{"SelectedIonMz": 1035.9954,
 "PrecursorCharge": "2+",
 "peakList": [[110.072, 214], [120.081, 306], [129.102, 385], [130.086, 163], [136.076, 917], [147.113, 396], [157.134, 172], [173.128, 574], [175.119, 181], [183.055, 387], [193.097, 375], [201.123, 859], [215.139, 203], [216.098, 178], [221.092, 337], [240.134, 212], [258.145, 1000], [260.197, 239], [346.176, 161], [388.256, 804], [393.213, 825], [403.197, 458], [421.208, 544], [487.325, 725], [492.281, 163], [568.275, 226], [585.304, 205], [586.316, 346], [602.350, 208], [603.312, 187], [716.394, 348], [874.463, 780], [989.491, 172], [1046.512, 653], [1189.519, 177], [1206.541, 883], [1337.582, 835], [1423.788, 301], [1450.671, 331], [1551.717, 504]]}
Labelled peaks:
* 147.113 = y1
* 260.197 = y2
* 388.256 = y4
* 487.325 = y5
* 602.350 = y6
* 716.394 = y7
* 874.463 = y9
* 989.491 = y10
* 1046.512 = y11
* 1206.541 = y12
* 1337.582 = y13
* 1450.671 = y14
* 1551.717 = y15
* 201.123 = b2
* 258.145 = b3
* 421.208 = b4
* 129.102 = y1-18
* 130.086 = y1-17
* 1189.519 = y12-17
* 240.134 = b3-18
* 403.197 = b4-18
* 603.312 = b6-18
* 173.128 = a2
* 393.213 = a4
* 193.097 = int(GY-28)
* 215.139 = int(TL)
* 216.098 = int(TN)
* 221.092 = int(GY)
* 346.176 = int(TLM)
* 136.076 = imm Y
Top hit: SLGYVTLMC[+57.0215]GDGTNDVGALK
Confidence: 99%
Alternatives: none
Mods: carbamidomethylation on C9; Molecular formula: C87H143N23O31S2; Precursor mass error: +0.0 ppm; Intensity explained: 85%

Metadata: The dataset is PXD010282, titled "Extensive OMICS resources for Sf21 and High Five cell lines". The study covers Spodoptera frugiperda and Trichoplusia ni. Recorded for this sample: strain: Sf21; material: cells; extract: tryptic peptides, high pH reversed-phase prefractionated; method: MaxQuant Andromeda peak list, HCD FTMS. Enzymatic digestion was performed using trypsin. Multiply charged fragments may be listed at their singly charged m/z, since the data were charge-deconvoluted.